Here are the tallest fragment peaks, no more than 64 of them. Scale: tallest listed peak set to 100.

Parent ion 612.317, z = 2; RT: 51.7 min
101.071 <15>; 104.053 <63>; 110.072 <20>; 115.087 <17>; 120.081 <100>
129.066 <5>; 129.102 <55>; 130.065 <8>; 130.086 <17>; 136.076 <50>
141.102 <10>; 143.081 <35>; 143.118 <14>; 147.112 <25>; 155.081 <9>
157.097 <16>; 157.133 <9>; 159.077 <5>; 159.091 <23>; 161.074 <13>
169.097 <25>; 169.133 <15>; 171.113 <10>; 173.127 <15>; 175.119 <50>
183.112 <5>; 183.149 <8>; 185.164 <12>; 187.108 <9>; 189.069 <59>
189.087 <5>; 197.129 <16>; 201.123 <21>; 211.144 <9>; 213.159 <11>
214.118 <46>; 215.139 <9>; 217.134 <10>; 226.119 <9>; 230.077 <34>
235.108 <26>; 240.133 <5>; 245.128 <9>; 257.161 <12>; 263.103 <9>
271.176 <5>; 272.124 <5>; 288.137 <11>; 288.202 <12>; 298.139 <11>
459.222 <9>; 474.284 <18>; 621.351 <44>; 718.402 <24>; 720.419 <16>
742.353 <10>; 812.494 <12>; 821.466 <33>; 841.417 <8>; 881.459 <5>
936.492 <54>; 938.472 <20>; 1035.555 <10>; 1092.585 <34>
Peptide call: MGVDTVFWLR - 99%
Mods: none
Formula: C57H86N14O14S
Intensity explained: 51%
Backbone bonds with an ion: 9 of 9
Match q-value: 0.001
From protein: XPG N-terminal domain-containing protein (PCOR1329_LOCUS36046, A0ABN9T6G6)
Measured neutral mass: 1222.619 Da
Assigned peaks:
y1	175.119
y2	288.202
y3	474.284
y4	621.351
y5	720.419
y6	821.466
y7	936.492
y8	1035.555
y9	1092.585
b2	189.069
b3	288.137
y2-NH3	271.176
a2	161.074
int. GV-CO	129.102
int. GV	157.097
int. TV-CO	173.127
int. TV-H2O	183.112
int. TV	201.123
int. GVD	272.124
imm. M	104.053
imm. F	120.081
imm. W	159.091

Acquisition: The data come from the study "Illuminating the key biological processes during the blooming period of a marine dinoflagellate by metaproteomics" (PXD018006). Material from Prorocentrum donghaiense was analysed. Recorded for this sample: material: cells (field phytoplankton); setting: coastal sea, dinoflagellate bloom area; extract: tryptic peptides, high-pH reversed-phase fraction. The peptides come from proteins digested with trypsin. Mass spectrometer Q Exactive HF, fragmentation HCD.